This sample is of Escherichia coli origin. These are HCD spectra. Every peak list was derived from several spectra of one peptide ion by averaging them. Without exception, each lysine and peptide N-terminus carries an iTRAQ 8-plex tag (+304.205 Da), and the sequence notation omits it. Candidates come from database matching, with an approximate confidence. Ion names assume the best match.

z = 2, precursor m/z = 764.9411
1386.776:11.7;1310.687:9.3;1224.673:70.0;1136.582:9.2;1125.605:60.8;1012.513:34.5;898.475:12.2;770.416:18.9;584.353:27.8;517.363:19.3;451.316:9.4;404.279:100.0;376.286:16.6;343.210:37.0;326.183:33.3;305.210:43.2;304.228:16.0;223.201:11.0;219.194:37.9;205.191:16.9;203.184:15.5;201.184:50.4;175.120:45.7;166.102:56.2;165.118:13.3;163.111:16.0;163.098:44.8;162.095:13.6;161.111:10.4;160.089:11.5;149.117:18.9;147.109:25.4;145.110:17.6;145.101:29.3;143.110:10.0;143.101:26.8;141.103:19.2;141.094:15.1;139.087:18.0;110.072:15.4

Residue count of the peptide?
Its length is 12 residues.

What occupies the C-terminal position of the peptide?
Arginine, written R.

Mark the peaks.
175.120 → y1
343.210 → y3
584.353 → y6
770.416 → y8
898.475 → y9
1012.513 → y10
1125.605 → y11
404.279 → b1
517.363 → b2
326.183 → y3-NH3
376.286 → a1
305.210 → tag ion

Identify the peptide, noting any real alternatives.
  VINQGEGAIPAR - confident

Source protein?
FKBP-type 22 kDa peptidyl-prolyl cis-trans isomerase (fklB, P0A9L3), residues 108 to 119.

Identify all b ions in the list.
b1 and b2.